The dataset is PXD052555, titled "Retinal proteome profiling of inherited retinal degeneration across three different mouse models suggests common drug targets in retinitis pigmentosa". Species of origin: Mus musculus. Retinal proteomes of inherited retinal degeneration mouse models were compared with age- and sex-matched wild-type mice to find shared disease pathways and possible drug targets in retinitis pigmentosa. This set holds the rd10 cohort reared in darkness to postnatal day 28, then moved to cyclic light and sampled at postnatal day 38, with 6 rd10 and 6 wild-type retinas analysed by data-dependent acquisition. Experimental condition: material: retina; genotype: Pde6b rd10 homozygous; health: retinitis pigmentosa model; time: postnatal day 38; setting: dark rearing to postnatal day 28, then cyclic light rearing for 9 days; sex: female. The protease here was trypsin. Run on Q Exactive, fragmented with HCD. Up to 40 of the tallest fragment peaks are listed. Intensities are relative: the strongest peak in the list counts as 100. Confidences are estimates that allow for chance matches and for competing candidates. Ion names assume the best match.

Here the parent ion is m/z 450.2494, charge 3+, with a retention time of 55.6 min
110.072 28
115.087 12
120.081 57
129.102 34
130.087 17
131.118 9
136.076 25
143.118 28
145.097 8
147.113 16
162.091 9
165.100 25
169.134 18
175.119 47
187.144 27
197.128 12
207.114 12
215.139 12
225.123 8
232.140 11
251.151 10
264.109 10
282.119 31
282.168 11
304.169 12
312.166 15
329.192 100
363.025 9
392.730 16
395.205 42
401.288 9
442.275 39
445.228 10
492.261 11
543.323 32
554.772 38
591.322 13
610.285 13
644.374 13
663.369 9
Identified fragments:
y1: 175.119
y2: 232.140
y3: 329.192
y3^2: 165.100
y4: 442.275
y5: 543.323
y6: 644.374
b3: 282.119
b4: 395.205
b5: 492.261
b6: 591.322
y3-NH3: 312.166
b3-H2O: 264.109
b9-H2O^2: 445.228
internal-PV-CO: 169.134
internal-TL-CO: 187.144
internal-PV: 197.128
internal-TL: 215.139
internal-HL: 251.151
Imm-H: 110.072
Candidates:
* SGHLPVNTTLPGR (very high)
Mods: none
Molecular formula: C58H97N19O18
Mass error: +0.4 ppm
Matched intensity: 59%
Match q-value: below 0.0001
Source protein: RPE-retinal G protein-coupled receptor (Rgr, Q9Z2B3)
Neutral mass: 1347.726 Da